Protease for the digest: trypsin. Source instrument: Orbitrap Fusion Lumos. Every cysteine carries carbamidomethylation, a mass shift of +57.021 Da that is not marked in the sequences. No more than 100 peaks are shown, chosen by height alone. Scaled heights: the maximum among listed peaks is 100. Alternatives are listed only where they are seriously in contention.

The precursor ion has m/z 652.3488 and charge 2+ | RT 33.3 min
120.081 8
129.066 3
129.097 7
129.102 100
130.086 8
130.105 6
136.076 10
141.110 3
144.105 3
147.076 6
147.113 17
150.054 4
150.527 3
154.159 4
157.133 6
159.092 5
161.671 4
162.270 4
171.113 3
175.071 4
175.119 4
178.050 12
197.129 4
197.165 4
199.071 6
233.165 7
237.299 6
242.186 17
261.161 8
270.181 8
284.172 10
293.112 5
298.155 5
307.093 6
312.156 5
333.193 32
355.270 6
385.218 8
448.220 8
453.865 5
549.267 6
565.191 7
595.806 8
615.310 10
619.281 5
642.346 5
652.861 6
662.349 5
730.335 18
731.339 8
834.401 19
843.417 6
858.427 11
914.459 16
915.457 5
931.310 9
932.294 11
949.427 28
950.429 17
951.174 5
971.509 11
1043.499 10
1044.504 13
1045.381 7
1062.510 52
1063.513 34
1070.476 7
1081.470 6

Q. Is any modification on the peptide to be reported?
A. Modifications to report: none.

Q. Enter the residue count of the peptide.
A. The peptide is 11 residues long.

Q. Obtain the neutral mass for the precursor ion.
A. 1302.683 Da. Working: subtract the proton mass 1.00728 from the m/z, then multiply by 2.

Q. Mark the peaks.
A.
- y1 +K, 147.11
- y2 +W, 333.19
- y3 +D, 448.22
- y4 +T, 549.27
- y5 +L, 662.35
- y7 +GD, 834.40
- y8 +D, 949.43
- y9 +I, 1062.51
- y10++ +K, 595.81
- b2 +IK, 242.19
- b3 +I, 355.27
- b6 +DGD, 642.35
- b9 +LTD, 971.51
- y1-H2O, 129.10
- y1-NH3, 130.09
- y9-H2O, 1044.50
- W immonium, 159.09
- y1-H2O M+1, 130.11
- y8 M+1, 950.43
- y9 M+1, 1063.51

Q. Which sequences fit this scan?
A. IKIDGDLTDWK
Estimated confidence: 99%
Runners-up: none in contention

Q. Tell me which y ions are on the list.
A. y1, y2, y3, y4, y5, y7, y8, y9 and y10.

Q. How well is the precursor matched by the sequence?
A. The error is +0.8 ppm relative to the theoretical m/z of 652.3483.